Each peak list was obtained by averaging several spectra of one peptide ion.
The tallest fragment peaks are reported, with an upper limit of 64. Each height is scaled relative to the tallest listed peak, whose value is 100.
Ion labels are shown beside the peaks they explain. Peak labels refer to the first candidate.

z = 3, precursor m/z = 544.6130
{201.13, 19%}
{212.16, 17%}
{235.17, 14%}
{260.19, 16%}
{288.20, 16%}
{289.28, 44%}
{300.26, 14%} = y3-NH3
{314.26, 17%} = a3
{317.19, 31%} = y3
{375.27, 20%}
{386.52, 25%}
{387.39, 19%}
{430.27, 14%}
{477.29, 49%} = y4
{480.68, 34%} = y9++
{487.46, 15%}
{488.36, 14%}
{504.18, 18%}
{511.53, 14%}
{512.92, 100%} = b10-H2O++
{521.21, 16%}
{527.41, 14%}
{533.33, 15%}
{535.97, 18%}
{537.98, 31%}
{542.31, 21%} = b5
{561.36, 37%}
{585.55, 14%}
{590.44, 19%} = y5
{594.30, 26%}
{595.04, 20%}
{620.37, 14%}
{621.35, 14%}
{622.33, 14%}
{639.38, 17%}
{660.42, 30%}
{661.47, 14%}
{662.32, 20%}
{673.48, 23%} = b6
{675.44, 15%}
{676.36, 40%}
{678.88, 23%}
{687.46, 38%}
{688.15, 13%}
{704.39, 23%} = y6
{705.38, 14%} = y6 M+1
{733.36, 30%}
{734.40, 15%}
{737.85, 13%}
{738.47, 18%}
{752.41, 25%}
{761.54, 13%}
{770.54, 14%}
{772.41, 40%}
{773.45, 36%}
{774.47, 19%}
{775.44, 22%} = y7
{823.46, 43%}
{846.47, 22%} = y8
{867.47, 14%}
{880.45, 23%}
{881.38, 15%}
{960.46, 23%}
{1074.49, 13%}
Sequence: IVEEAMIAANIC(cam)AAR
Chance of being right: 99%
Also possible: none close
Chemical formula: C68H118N20O22S2; Calculated mass: 1630.8171 Da; Intensity explained: 27%; Backbone bonds with an ion: 8 of 14; Protein match: Exoribonuclease 2 (rnb, P30850); Taxon: Escherichia coli; Order not fixed by the main ion series: I1-A5, A13-R15

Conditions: Biological source: Escherichia coli. Precursors were fragmented using HCD. Low-resolution MS/MS; allow 0.5 m/z on fragment masses.